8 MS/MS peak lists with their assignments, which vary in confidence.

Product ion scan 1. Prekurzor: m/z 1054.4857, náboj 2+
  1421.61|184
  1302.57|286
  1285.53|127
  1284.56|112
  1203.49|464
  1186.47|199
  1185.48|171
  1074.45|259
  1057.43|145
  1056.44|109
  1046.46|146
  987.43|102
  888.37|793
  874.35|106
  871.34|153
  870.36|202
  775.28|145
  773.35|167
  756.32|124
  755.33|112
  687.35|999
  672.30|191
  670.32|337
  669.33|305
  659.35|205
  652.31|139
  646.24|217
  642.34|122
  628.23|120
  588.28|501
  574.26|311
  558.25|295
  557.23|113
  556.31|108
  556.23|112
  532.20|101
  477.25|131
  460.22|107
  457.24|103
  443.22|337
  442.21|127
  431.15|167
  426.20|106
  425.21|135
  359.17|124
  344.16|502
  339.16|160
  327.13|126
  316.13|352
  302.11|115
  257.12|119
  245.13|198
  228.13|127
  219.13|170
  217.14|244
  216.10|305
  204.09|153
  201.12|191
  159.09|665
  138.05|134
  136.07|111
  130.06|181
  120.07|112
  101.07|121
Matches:
  MISQQVPMSIENTDWEVT (confidence 90%)
Mods: none
Precursor mass error: -1.6 ppm
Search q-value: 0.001
Peak identities: [(120.07, "y1 +T"), (219.13, "y2 +V"), (1421.61, "y12"), (245.13, "b2 +MI"), (460.22, "b4 +SQ"), (588.28, "b5 +Q"), (687.35, "b6 +V"), (201.12, "y2-H2O"), (442.21, "b4-H2O"), (669.33, "b6-H2O"), (670.32, "b6-NH3"), (217.14, "a2"), (659.35, "a6"), (316.13, "int. PMS"), (344.16, "int. SQQ"), (431.15, "int. DWE"), (443.22, "int. SQQV"), (457.24, "int. ISQQ"), (532.20, "int. TDWE"), (558.25, "int. PMSIE"), (672.30, "int. PMSIEN"), (101.07, "Imm-Q"), (159.09, "Imm-W")]

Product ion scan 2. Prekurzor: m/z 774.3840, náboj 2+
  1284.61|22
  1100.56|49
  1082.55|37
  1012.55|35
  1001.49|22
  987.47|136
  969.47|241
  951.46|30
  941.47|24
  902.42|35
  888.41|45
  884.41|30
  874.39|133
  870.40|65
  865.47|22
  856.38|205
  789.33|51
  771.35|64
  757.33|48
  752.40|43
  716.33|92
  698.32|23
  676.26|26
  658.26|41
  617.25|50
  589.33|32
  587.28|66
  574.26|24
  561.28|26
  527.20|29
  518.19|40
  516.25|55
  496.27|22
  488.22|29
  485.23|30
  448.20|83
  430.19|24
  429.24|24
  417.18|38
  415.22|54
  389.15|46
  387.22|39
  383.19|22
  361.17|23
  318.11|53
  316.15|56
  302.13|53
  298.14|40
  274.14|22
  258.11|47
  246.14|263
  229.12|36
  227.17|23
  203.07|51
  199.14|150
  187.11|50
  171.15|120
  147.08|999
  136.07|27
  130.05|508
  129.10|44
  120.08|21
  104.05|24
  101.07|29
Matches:
  VVMGEAEGTLISDVQ (confidence 99%)
Mods: none
Precursor mass error: -0.9 ppm
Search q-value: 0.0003
Peak identities: [(147.08, "y1 +Q"), (246.14, "y2 +V"), (361.17, "y3 +D"), (448.20, "y4 +S"), (561.28, "y5 +I"), (199.14, "b2 +VV"), (516.25, "b5 +MGE"), (587.28, "b6 +A"), (716.33, "b7 +E"), (874.39, "b9 +GT"), (987.47, "b10 +L"), (1100.56, "b11 +I"), (130.05, "y1-NH3"), (229.12, "y2-NH3"), (430.19, "y4-H2O"), (698.32, "b7-H2O"), (856.38, "b9-H2O"), (969.47, "b10-H2O"), (1082.55, "b11-H2O"), (1284.61, "b13-H2O"), (171.15, "a2"), (203.07, "int. SD"), (227.17, "int. LI"), (258.11, "int. GEA"), (298.14, "int. ISD-H2O"), (302.13, "int. SDV"), (316.15, "int. ISD"), (318.11, "int. MGE"), (389.15, "int. MGEA"), (415.22, "int. ISDV"), (417.18, "int. VMGE"), (101.07, "Imm-Q"), (104.05, "Imm-M")]

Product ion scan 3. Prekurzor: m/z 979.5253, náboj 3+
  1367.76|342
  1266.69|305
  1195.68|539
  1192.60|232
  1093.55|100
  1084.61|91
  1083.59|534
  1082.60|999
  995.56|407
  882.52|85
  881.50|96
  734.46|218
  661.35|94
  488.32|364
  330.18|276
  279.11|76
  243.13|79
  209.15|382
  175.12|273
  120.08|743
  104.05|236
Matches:
  LETAFVM[Oxidation]TLAVMFVTALSNFFVSLIR (confidence 70%)
  LETAFVMTLAVM[Oxidation]FVTALSNFFVSLIR (confidence 20%)
Too few site-determining ions to place the modification firmly.
Peak identities, taking the likeliest candidate: [(175.12, "y1 +R"), (488.32, "y4 +SLI"), (734.46, "y6 +FV"), (995.56, "y8 +NF"), (1082.60, "y9 +S"), (1195.68, "y10 +L"), (1367.76, "y12 +TA"), (243.13, "b2 +LE"), (661.35, "b6"), (1093.55, "b10"), (279.11, "int. MF"), (104.05, "Imm-M"), (120.08, "Imm-F")]

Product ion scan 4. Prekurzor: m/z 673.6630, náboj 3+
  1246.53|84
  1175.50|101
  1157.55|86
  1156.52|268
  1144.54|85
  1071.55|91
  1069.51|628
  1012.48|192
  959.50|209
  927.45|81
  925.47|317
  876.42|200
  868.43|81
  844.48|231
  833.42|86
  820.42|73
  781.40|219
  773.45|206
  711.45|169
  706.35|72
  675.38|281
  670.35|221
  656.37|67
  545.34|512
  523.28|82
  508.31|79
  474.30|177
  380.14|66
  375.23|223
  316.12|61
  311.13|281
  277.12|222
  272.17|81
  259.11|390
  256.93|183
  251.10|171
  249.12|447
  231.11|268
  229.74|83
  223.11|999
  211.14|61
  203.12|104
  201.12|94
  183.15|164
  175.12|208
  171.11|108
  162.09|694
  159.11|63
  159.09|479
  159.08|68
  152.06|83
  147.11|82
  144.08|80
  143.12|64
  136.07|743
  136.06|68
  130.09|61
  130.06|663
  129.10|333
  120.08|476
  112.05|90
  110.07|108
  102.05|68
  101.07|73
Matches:
  SYETSQHNLDAVEAVLSR (confidence 99%)
Mods: none
Precursor mass error: -1.6 ppm
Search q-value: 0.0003
Peak identities: [(175.12, "y1 +R"), (375.23, "y3 +LS"), (474.30, "y4 +V"), (545.34, "y5 +A"), (773.45, "y7 +VE"), (844.48, "y8 +A"), (959.50, "y9 +D"), (820.42, "y15 2+"), (251.10, "b2 +SY"), (380.14, "b3 +E"), (1175.50, "b10"), (1246.53, "b11 +A"), (656.37, "y6-H2O"), (876.42, "y16-NH3 2+"), (223.11, "a2"), (101.07, "Imm-Q"), (102.05, "Imm-E"), (110.07, "Imm-H"), (136.07, "Imm-Y")]

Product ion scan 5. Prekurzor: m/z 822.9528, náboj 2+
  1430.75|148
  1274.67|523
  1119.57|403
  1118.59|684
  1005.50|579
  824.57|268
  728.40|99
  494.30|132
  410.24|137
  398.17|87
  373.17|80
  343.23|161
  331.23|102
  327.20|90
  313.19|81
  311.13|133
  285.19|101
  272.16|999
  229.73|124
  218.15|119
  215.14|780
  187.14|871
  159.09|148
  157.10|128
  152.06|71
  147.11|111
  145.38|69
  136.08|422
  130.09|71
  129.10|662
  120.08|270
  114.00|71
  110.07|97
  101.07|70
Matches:
  TLGVGVINYAYYLAK (confidence 99%)
Mods: none
Precursor mass error: -0.8 ppm
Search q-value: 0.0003
Peak identities: [(147.11, "y1 +K"), (218.15, "y2 +A"), (331.23, "y3 +L"), (494.30, "y4 +Y"), (728.40, "y6 +AY"), (1005.50, "y8 +NY"), (1118.59, "y9 +I"), (1274.67, "y11 +GV"), (1430.75, "y13 +GV"), (215.14, "b2 +TL"), (272.16, "b3 +G"), (129.10, "y1-H2O"), (130.09, "y1-NH3"), (410.24, "b5-H2O"), (187.14, "a2"), (157.10, "int. GV"), (313.19, "int. GVGV"), (327.20, "int. VIN"), (398.17, "int. YAY"), (136.08, "Imm-Y")]

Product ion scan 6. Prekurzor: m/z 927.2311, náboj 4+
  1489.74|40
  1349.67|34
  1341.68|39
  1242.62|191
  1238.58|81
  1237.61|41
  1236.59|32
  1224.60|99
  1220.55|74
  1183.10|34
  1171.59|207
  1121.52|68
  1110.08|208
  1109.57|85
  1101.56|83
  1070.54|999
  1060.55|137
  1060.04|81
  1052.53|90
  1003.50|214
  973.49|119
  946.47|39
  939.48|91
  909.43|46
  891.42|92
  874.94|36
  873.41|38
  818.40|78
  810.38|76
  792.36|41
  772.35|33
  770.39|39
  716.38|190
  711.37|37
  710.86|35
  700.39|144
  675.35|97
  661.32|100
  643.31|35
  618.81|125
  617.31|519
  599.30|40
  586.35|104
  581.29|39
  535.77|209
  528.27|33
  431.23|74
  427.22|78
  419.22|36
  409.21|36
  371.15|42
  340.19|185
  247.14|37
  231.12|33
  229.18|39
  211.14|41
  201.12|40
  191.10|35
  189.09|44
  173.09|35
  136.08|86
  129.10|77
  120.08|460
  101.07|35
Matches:
  KHPFANQVNAEIANTLGAEIVFVATPGTDNPTQLK (confidence 90%)
Mods: none
Precursor mass error: -5.6 ppm
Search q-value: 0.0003
Peak identities: [(586.35, "y5"), (700.39, "y6 +N"), (973.49, "y9 +GTD"), (1070.54, "y10 +P"), (535.77, "y10 2+"), (1171.59, "y11 +T"), (1242.62, "y12 +A"), (1341.68, "y13 +V"), (1236.59, "b11"), (618.81, "b11 2+"), (675.35, "b12 2+ +I"), (710.86, "b13 2+ +A"), (818.40, "b15 2+ +NT"), (874.94, "b16 2+ +L"), (1003.50, "b19 2+ +GAE"), (1060.04, "b20 2+ +I"), (1109.57, "b21 2+ +V"), (1183.10, "b22 2+ +F"), (129.10, "y1-H2O"), (1052.53, "y10-H2O"), (1224.60, "y12-H2O"), (173.09, "int. AT"), (247.14, "int. VF"), (371.15, "int. PGTD"), (419.22, "int. FVAT"), (101.07, "Imm-Q"), (120.08, "Imm-F"), (711.37, "b13 2+ iso1"), (1060.55, "b20 2+ iso1"), (1110.08, "b21 2+ iso1")]

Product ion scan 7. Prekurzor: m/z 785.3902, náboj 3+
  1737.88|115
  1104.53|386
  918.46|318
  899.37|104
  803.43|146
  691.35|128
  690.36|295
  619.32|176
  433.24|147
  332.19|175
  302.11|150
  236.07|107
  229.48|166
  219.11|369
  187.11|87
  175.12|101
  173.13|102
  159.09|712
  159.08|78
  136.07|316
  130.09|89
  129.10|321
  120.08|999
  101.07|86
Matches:
  FAVTASQNNFAVWDLAWTQGK (confidence 90%)
Mods: none
Precursor mass error: -0.2 ppm
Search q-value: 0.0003
Peak identities: [(332.19, "y3 +QGK"), (433.24, "y4 +T"), (619.32, "y5 +W"), (690.36, "y6 +A"), (803.43, "y7 +L"), (918.46, "y8 +D"), (1104.53, "y9 +W"), (219.11, "b2 +FA"), (129.10, "y1-H2O"), (130.09, "y1-NH3"), (187.11, "y2-NH3"), (302.11, "int. WD"), (101.07, "Imm-Q"), (120.08, "Imm-F"), (159.09, "Imm-W")]

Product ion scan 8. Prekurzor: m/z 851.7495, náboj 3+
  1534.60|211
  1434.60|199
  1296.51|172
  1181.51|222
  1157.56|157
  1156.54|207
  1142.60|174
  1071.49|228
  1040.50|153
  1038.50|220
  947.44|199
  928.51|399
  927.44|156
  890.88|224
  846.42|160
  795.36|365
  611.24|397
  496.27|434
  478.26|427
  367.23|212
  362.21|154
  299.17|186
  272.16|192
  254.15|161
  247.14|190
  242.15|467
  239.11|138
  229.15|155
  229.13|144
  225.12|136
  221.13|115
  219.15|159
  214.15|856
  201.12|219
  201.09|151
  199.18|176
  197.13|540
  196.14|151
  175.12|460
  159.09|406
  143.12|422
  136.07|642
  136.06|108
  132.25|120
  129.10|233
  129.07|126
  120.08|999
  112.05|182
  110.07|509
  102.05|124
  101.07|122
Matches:
  QLGITFIFVTHDQEEALSM[Oxidation]SDR (confidence 90%)
Mods: oxidation on M19
Precursor mass error: +1.9 ppm
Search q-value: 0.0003
Peak identities: [(175.12, "y1 +R"), (611.24, "y5"), (795.36, "y7 +AL"), (1181.51, "y10 +QEE"), (1296.51, "y11 +D"), (890.88, "y15 2+"), (947.44, "y16 2+ +I"), (1071.49, "y18 2+ +TF"), (1156.54, "y20 2+ +GI"), (242.15, "b2 +QL"), (299.17, "b3 +G"), (225.12, "b2-NH3"), (496.27, "b5-NH3"), (101.07, "a1"), (214.15, "a2"), (201.09, "int. EA"), (201.12, "int. VT"), (219.15, "int. FV-CO"), (239.11, "int. TH"), (247.14, "int. FV"), (254.15, "int. GIT-H2O"), (272.16, "int. GIT"), (362.21, "int. ITF"), (102.05, "Imm-E"), (110.07, "Imm-H"), (120.08, "Imm-F")]

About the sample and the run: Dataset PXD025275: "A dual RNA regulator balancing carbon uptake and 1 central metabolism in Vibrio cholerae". The sample is from Vibrio cholerae O1 biovar El Tor str. N16961. Anti-FLAG co-immunoprecipitation from mid-log LB cultures; SP3 cleanup, reduction, alkylation, trypsin digestion; nanoLC on Acclaim PepMap C18 (50 cm) coupled to Q Exactive Plus; Proteome Discoverer SequestHT search. Experimental condition: material: cell lysate immunoprecipitate; genotype: wild type with empty vector control; treatment: anti-FLAG pull-down; medium: LB; time: mid-log phase. Proteins were cut into peptides with trypsin. Instrument used: Q Exactive Plus. Fragmentation used: HCD.